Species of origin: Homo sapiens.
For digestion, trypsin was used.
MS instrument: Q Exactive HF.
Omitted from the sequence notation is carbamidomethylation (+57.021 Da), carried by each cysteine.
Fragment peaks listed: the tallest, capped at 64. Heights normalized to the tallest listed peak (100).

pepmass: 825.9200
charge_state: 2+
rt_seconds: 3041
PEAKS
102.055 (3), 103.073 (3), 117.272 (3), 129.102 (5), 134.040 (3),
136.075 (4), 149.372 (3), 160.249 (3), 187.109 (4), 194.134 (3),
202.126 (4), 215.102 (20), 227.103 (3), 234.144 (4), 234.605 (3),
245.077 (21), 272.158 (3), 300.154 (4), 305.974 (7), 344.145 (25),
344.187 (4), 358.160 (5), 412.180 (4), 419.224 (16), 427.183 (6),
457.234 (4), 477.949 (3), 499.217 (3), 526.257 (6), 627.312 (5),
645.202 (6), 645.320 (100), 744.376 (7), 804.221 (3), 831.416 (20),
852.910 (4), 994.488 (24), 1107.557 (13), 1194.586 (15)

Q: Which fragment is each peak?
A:
- y2, 234.144
- y4, 419.224
- y6, 645.320
- y7, 744.376
- y8, 831.416
- y9, 994.488
- y10, 1107.557
- y11, 1194.586
- b2, 215.102
- b3, 344.145
- b4, 457.234
- y1-H2O, 129.102
- y3-H2O, 344.187
- y6-H2O, 627.312
- b5-H2O, 526.257
- a2, 187.109
- int(PE), 227.103
- int(DE), 245.077
- int(DEL), 358.160
- int(PEGQ), 412.180
- int(PEGQS), 499.217
- E immonium, 102.055
- Y immonium, 136.075

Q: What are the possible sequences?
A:
1. VDELSLYSVPEGQSK (90%)

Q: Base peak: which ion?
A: You are looking at y6 at m/z 645.320, which corresponds to the last 6 residues (PEGQSK), charge 1+.

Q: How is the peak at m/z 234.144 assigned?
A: For m/z 234.144, the assignment is y2: the last 2 residues (SK), charge 1+.